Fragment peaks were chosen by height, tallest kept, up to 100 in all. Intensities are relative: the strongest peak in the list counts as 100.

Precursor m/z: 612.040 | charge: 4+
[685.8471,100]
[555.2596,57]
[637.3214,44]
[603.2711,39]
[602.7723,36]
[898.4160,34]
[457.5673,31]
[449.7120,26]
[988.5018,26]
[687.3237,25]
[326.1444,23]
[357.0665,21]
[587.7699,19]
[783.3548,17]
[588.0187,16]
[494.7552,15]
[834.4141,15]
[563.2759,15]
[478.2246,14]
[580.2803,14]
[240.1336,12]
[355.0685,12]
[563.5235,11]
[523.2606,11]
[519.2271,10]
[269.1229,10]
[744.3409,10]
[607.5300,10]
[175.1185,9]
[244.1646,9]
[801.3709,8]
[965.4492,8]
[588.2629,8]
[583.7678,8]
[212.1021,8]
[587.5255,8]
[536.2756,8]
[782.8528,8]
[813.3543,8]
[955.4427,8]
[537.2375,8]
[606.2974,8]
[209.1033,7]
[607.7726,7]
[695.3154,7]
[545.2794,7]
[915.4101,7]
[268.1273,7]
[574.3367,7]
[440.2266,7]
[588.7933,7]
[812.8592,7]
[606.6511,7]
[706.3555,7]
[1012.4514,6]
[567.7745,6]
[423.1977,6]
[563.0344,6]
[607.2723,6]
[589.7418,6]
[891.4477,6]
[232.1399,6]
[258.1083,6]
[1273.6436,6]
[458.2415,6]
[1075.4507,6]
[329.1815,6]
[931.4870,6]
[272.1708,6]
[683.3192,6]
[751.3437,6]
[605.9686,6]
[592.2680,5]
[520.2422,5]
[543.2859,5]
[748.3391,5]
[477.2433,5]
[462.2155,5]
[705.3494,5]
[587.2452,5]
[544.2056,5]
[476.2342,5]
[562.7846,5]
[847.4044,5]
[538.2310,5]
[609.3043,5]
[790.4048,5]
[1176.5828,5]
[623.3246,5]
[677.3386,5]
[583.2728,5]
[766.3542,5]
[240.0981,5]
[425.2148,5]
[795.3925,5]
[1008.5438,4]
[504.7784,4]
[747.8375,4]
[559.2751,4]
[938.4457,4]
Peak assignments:
175.12  y1 +R
272.17  y2 +P
790.40  y7
891.45  y8 +T
988.50  y9 +P
494.76  y9^2
545.28  y10^2 +T
1176.58  y11 +S
588.79  y11^2
1273.64  y12 +P
637.32  y12^2
425.21  y12^3
685.85  y13^2 +P
457.57  y13^3
329.18  b3 +EKA
801.37  b8
915.41  b9 +N
1075.45  b10 +C(+57.02)
538.23  b10^2
536.28  y10-18^2
580.28  y11-17^2
677.34  y13-17^2
240.13  b2-18
783.35  b8-18
607.53  prec-18^4
212.10  int. PN
587.25  int. PNSSSN
607.77  prec-18^4+i
Peptide candidates:
1. EKAPNSSSNC(+57.02)PPSTPTSESSKPR (0.99)
Modifications: carbamidomethylation on C10
Theoretical neutral mass: 2444.1238 Da
Matched intensity: 35%
Bond coverage: 12 of 22
Protein match: AF4/FMR2 family member 4 (Aff4, Q9ESC8)
Residues: 877-899
Taxon: Mus musculus

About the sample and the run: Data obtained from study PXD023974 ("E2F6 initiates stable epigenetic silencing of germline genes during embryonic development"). The sample originates from Mus musculus. The sample: strain: E14TG2a embryonic stem cells; material: nuclear extract; genotype: 3xHA-E2F6 expressing; treatment: anti-HA immunoprecipitation. Spectrometer: Q Exactive Plus.